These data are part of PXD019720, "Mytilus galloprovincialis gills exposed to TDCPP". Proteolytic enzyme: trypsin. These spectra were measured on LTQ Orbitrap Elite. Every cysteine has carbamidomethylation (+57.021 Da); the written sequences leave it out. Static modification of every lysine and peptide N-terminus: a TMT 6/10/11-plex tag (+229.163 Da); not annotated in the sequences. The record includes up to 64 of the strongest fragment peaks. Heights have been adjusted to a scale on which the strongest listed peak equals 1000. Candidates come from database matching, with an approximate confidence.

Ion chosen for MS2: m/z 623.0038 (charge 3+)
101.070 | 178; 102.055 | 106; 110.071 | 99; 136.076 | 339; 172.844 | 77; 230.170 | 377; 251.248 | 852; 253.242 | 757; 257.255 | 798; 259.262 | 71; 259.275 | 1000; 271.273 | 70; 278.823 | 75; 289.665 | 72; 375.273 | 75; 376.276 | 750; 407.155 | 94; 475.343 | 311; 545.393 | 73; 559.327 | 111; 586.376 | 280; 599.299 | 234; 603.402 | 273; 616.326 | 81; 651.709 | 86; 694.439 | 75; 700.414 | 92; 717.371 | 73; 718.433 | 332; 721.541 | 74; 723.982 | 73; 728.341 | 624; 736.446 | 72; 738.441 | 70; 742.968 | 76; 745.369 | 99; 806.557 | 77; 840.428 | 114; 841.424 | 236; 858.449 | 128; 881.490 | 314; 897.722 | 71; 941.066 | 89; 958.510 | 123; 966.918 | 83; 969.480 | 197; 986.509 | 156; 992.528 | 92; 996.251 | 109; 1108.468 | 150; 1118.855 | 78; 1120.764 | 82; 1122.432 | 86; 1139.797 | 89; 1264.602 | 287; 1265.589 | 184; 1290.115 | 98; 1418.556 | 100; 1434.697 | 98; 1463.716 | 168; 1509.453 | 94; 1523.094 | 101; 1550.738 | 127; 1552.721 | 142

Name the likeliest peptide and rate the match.
DRDELQYDQVK [confident]

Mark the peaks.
[(376.28, "y1"), (728.34, "b4-NH3"), (230.17, "tag ion"), (136.08, "imm. Y"), (718.43, "y4"), (881.49, "y5"), (475.34, "y2"), (1264.60, "b8"), (586.38, "y3-NH3"), (603.40, "y3"), (841.42, "b5-NH3"), (599.30, "b3-NH3"), (969.48, "b6-NH3"), (101.07, "imm. Q"), (986.51, "b6"), (858.45, "b5"), (958.51, "a6"), (102.06, "imm. E"), (745.37, "b4"), (407.16, "internal QYD"), (992.53, "y6-NH3"), (700.41, "y4-H2O"), (616.33, "b3"), (717.37, "a4")]

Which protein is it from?
Novel STAND NTPase 3 domain-containing protein (MGAL_10B011578, A0A8B6DXU5), residues 337 to 347.

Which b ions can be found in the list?
b3, b4, b5, b6 and b8.

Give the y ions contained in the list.
y1, y2, y3, y4 and y5.